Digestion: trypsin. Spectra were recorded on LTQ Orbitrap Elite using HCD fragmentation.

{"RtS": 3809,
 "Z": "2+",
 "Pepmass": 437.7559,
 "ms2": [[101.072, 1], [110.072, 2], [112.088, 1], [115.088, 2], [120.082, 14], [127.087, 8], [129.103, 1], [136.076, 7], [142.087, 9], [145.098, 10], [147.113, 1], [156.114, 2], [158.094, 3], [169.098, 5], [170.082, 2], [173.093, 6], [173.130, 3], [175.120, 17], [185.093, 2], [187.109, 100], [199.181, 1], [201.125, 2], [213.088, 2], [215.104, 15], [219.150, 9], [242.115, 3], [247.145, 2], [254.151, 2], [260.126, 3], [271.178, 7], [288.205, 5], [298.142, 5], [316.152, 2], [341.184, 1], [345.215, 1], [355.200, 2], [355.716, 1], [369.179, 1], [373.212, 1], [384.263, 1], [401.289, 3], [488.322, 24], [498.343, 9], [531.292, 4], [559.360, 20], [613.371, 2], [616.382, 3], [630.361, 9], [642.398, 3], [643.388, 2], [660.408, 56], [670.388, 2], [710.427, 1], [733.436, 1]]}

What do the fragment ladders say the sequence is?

The uncharged mass of the precursor at m/z 437.7559 (2+) is 873.497 Da.

We read the y series from the C-terminus, starting from water plus a proton (19.018):
y1 175.120: +156.102 = R
y2 288.205: +113.085 = L/I
y3 401.289: +113.084 = L/I
y4 488.322: +87.033 = S
y5 559.360: +71.038 = A
y6 660.408: +101.048 = T
MH+ - last y ion: 214.10 = perhaps D + V (order unknown)

Reading the b ions from the N-terminus, with a proton (1.007) as the start:
b2 215.104: +214.097 = perhaps D + V (order unknown)
b3 316.152: +101.048 = T

From these steps alone: <214.097>TASLLR. Mass does not tell L from I, so L stands for either.

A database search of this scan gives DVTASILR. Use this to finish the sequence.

214.097 Da is DV, whose residues add up to 214.095.
The peptide's calculated mass is 873.492 Da.

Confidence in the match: 0.99
Fragment annotation: 175.120 y1, 288.205 y2, 401.289 y3, 488.322 y4, 559.360 y5, 660.408 y6, 215.104 b2, 316.152 b3, 158.094 y1-NH3, 271.178 y2-NH3, 384.263 y3-NH3, 642.398 y6-H2O, 298.142 b3-H2O, 369.179 b4-H2O, 187.109 a2, 145.098 internal TA-CO, 173.093 internal TA, 173.130 internal VT-CO, 201.125 internal VT, 242.115 internal TAS-H2O, 260.126 internal TAS, 373.212 internal TASI, 112.088 R-NH3 immonium